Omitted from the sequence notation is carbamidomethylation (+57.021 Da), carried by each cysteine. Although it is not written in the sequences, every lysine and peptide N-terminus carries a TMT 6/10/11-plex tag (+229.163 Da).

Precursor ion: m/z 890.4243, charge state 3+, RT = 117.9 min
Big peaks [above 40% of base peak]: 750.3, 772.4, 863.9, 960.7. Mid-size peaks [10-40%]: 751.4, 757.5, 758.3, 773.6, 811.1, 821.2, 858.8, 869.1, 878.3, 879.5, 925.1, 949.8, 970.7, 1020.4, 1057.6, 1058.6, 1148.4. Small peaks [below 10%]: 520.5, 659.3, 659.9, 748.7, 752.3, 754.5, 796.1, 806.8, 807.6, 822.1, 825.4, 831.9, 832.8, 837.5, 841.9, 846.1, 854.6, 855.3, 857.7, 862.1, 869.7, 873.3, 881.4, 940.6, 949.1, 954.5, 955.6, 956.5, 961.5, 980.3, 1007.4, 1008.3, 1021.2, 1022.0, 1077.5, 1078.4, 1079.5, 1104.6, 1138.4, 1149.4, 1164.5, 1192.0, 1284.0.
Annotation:
* 750.3 = y6
* 821.2 = y7 +A
* 878.3 = y8 +G
* 1007.4 = y9 +E
* 1138.4 = y10 +M
* 806.8 = y14²⁺
* 949.8 = y17²⁺ +PST
* 1192.0 = y22²⁺
* 659.3 = b5
* 772.4 = b6 +L
* 1057.6 = b9 +PST
* 831.9 = b14²⁺
* 925.1 = b16²⁺ +EG
* 960.7 = b17²⁺ +A
* 754.5 = b6-H2O
* 757.5 = b13-H2O²⁺
* 751.4 = y6 M+1
* 773.6 = b6 M+1
* 822.1 = y7 M+1
* 879.5 = y8 M+1
* 1058.6 = b9 M+1
Candidate sequences:
#1 GAISTLPSTPETFMEGAPCCSAR 99%
Theoretical neutral mass: 2668.2498 Da; Matched intensity: 56%; Backbone bonds with an ion: 9 of 22; Protein: Narbonolide/10-deoxymethynolide synthase PikA1 (PAPYR_8948, A0ABQ8U9J5); Location: 1772-1794; Taxon: Paratrimastix pyriformis; Specificity: one end was not made by the enzyme; Order taken from the database: A2-T5, P7-T9, P10-F13, P18-R23

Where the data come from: Source organism: Paratrimastix pyriformis. The proteins had been digested by trypsin. Fragmentation by CID; spectra measured on Orbitrap Fusion. Expect fragment mass errors of up to 0.5 m/z.